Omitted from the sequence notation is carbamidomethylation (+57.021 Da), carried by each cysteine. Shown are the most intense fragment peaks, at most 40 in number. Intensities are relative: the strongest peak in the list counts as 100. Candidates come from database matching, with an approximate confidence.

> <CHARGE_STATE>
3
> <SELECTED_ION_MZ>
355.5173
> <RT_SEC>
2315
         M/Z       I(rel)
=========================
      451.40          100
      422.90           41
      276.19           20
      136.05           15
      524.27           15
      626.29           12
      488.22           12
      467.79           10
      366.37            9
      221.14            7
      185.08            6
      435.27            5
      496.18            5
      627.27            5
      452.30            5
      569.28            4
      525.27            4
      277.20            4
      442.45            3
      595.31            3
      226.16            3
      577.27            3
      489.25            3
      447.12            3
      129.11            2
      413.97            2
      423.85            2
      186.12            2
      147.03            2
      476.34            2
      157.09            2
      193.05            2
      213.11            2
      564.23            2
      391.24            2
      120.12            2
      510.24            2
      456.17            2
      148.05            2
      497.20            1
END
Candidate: YGIDKPDTR (high)
Calculated monoisotopic mass: 1063.5298 Da; Explained intensity: 65%; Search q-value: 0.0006; Protein's organism: Bdellovibrio bacteriovorus; Neutral mass: 1063.530 Da; Order not fixed by the main ion series: D4-K5, P6-D7, T8-R9
Assigned peaks: 276.19 (y2), 488.22 (y4), 366.37 (y6 2+), 422.90 (y7 2+), 451.40 (y8 2+), 221.14 (b2), 577.27 (b5), 136.05 (imm(Y)), 489.25 (y4 M+1)

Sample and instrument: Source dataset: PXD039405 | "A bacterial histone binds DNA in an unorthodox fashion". The digest was prepared with trypsin. The data were collected using CID fragmentation. Low-resolution MS/MS; allow 0.5 m/z on fragment masses.